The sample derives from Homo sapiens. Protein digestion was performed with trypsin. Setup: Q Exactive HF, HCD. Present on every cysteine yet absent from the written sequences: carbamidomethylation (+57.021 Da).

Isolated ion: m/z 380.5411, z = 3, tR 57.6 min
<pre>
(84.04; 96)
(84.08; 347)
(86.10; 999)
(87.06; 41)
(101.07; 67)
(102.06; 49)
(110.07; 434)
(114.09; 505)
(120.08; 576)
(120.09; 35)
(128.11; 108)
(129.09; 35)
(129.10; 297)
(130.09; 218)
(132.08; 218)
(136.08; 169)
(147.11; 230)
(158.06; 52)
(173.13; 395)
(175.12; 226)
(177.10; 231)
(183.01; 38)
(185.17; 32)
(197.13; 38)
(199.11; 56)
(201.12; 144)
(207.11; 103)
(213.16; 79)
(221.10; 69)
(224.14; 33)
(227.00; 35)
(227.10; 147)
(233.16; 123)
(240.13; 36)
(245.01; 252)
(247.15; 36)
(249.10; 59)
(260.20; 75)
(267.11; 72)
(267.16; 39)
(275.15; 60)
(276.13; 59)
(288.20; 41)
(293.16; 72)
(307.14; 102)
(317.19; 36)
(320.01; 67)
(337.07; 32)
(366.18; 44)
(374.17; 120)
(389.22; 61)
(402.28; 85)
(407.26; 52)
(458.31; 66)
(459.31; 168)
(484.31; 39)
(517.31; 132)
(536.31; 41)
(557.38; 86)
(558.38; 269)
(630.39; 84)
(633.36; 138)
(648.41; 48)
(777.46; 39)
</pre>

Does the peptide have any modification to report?
Yes. Modification list: acetylation on the N-terminus.

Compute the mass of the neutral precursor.
By the relation M = (m/z − 1.00728) × 3, M is 1138.601 Da.

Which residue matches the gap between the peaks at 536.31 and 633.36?
Observed 97.05, residue mass 97.05, matched to proline (P).

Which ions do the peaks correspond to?
84.04	E-18 immonium
84.08	K-17 immonium
86.10	L/I immonium
102.06	E immonium
110.07	H immonium
114.09	a1
120.08	F immonium
129.10	y1-18
130.09	y1-17
147.11	y1
213.16	a2
260.20	y2
317.19	y5^2
366.18	int VEH
374.17	int PEF
407.26	y3
536.31	y4
633.36	y5

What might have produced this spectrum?
- [Acetyl]-VVEHPEFLK | confident